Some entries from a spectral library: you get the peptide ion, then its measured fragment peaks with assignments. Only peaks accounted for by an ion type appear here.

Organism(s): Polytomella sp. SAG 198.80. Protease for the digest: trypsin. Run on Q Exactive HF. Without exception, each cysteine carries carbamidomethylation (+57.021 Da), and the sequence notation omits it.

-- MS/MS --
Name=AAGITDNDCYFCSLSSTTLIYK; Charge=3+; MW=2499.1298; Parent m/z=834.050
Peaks
mz[120.081]=9 "immonium F"
mz[136.075]=7 "immonium Y"
mz[147.113]=3 "y1"
mz[200.103]=3 "b3"
mz[242.150]=8 "int(AGI)"
mz[310.175]=10 "y2"
mz[423.260]=6 "y3"
mz[536.343]=5 "y4"
mz[628.324]=4 "y11-NH3^2"
mz[637.390]=8 "y5"
mz[738.437]=7 "y6"
mz[758.334]=6 "b8"
mz[825.471]=31 "y7"
mz[900.336]=14 "b9-H2O"
mz[912.501]=100 "y8"
mz[918.356]=15 "b9"
mz[1025.574]=21 "y9"
mz[1064.398]=10 "b10-NH3"
mz[1081.411]=28 "b10"
mz[1112.600]=37 "y10"
mz[1272.635]=28 "y11"
Certainty: high, 99%